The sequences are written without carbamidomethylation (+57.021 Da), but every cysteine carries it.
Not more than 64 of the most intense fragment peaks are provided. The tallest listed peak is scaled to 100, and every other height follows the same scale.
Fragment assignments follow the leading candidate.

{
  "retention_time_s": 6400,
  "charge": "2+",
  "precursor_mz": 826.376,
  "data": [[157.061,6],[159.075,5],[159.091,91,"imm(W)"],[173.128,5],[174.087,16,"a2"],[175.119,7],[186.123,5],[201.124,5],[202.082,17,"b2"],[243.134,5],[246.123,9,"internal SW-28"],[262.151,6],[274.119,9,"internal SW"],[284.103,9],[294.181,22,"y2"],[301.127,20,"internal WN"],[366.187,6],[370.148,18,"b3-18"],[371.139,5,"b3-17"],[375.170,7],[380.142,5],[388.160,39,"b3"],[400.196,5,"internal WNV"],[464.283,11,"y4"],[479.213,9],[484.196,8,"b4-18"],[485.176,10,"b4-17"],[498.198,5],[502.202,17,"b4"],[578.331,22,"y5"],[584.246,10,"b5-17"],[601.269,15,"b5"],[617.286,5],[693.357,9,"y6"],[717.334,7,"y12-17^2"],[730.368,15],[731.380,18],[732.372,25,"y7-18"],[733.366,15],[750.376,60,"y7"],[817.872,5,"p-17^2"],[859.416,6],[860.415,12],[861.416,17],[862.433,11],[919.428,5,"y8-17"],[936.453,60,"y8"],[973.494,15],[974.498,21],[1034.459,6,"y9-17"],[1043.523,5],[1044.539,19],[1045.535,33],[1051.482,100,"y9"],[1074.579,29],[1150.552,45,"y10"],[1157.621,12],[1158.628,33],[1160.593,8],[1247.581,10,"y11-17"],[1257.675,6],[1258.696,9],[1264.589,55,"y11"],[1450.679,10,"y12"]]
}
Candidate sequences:
  NSWNVDWGDNGLFK: near certain, 99%
PTMs: none
Calculated mass: 1650.7427 Da
Share of listed intensity explained: 66%
Bonds covered: 10 of 13
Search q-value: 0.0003
Precursor neutral mass: 1650.737 Da
Termini: one end was not made by the enzyme
Order not shown by the fragments: N1-S2, G11-L12, F13-K14

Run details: The material is from Cricetulus griseus. Sample conditions: strain: CHO-K1 (monoclonal antibody producing); material: cells; medium: SFM-II; treatment: temperature shift to 31 °C. Digested with trypsin. Which instrument and fragmentation? Orbitrap Eclipse and HCD.